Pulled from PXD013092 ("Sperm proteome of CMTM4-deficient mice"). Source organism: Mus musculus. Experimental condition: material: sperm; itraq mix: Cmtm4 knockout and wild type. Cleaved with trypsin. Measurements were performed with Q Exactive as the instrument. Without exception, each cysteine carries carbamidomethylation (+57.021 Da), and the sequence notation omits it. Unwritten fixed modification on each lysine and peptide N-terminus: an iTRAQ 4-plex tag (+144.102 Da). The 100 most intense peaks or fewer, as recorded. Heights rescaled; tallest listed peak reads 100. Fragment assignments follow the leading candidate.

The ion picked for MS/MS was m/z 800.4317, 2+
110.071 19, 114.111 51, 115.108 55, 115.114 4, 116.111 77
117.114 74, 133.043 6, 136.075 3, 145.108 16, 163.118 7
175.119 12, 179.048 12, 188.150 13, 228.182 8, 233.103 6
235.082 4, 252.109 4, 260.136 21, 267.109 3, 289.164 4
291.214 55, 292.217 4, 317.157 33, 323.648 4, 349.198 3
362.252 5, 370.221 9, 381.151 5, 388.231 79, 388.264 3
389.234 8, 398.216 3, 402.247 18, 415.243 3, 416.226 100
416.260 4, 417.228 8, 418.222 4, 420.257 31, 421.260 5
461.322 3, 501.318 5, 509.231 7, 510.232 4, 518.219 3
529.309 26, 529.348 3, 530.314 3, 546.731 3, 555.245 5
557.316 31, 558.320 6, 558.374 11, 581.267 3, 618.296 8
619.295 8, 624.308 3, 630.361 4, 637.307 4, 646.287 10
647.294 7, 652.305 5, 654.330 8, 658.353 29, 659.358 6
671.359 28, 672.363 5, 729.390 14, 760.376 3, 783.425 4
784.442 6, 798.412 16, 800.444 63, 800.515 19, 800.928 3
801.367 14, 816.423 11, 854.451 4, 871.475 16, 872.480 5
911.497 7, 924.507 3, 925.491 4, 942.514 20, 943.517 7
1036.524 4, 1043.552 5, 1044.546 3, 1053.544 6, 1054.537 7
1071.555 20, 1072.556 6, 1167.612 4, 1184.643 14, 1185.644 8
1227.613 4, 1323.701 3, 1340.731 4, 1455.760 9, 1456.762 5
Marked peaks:
m/z 291.214: y1
m/z 420.257: y2
m/z 557.316: y3
m/z 671.359: y4
m/z 784.442: y5
m/z 871.475: y6
m/z 942.514: y7
m/z 1071.555: y8
m/z 1184.643: y9
m/z 1340.731: y11
m/z 260.136: b1
m/z 317.157: b2
m/z 416.226: b3
m/z 529.309: b4
m/z 658.353: b5
m/z 729.390: b6
m/z 816.423: b7
m/z 1043.552: b9
m/z 402.247: y2-H2O
m/z 654.330: y4-NH3
m/z 854.451: y6-NH3
m/z 924.507: y7-H2O
m/z 925.491: y7-NH3
m/z 1053.544: y8-H2O
m/z 1054.537: y8-NH3
m/z 1167.612: y9-NH3
m/z 1323.701: y11-NH3
m/z 398.216: b3-H2O
m/z 798.412: b7-H2O
m/z 911.497: b8-H2O
m/z 289.164: a2
m/z 388.231: a3
m/z 501.318: a4
m/z 630.361: a5
m/z 252.109: internal NH
m/z 267.109: internal HE
m/z 381.151: internal NHE
m/z 110.071: Imm-H
m/z 145.108: intact tag
m/z 114.111: tag reporter
m/z 115.108: tag reporter
m/z 115.114: tag reporter
m/z 116.111: tag reporter
m/z 117.114: tag reporter
m/z 292.217: y1 isotope
m/z 389.234: a3 isotope
m/z 417.228: b3 isotope
m/z 421.260: y2 isotope
m/z 530.314: b4 isotope
m/z 558.320: y3 isotope
m/z 659.358: b5 isotope
m/z 672.363: y4 isotope
m/z 872.480: y6 isotope
m/z 943.517: y7 isotope
m/z 1044.546: b9 isotope
m/z 1072.556: y8 isotope
m/z 1185.644: y9 isotope
Best hit: DGVIEASINHEK, probability 99%
Mods: only the fixed ones
Elemental formula: C63[13C]6H114N18[15N]2O23
Precursor mass error: -1.2 ppm
Intensity explained: 76%
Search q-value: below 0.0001
From protein: 26S proteasome non-ATPase regulatory subunit 3 (Psmd3, P14685)
Species: Mus musculus
Order not fixed by the main ion series: none